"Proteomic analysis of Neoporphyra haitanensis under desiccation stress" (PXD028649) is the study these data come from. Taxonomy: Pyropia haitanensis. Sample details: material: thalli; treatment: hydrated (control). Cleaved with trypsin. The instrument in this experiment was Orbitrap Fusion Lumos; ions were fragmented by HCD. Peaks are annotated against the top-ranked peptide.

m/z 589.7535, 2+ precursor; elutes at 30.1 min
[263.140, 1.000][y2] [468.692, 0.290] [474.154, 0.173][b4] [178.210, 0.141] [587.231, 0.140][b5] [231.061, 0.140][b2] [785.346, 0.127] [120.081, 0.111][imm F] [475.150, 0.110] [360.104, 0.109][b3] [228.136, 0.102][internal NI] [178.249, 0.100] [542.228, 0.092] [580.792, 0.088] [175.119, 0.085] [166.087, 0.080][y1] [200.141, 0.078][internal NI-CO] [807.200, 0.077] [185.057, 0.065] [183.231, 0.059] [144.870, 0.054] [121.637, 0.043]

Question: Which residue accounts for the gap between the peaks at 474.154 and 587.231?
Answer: A residue mass of 113.084, that of leucine or isoleucine (L/I), matches the observed gap of 113.077.

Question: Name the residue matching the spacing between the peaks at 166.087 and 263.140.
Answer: The spacing of 97.053 matches proline (P), whose residue mass is 97.053.

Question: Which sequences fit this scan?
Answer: DDENINSQPF 0.99

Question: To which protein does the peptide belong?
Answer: Ribulose bisphosphate carboxylase large chain (rbcL, Q760T5, Pyropia yezoensis), residues 206 to 215; number of other genes with the same peptide: 23.

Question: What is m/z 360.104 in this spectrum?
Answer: m/z 360.104 is identified as b3, representing the first 3 residues (DDE), charge 1+.

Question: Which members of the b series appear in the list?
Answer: b2, b3, b4 and b5.

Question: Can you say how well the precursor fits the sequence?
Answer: Theoretical m/z 589.7516; mass error +3.1 ppm.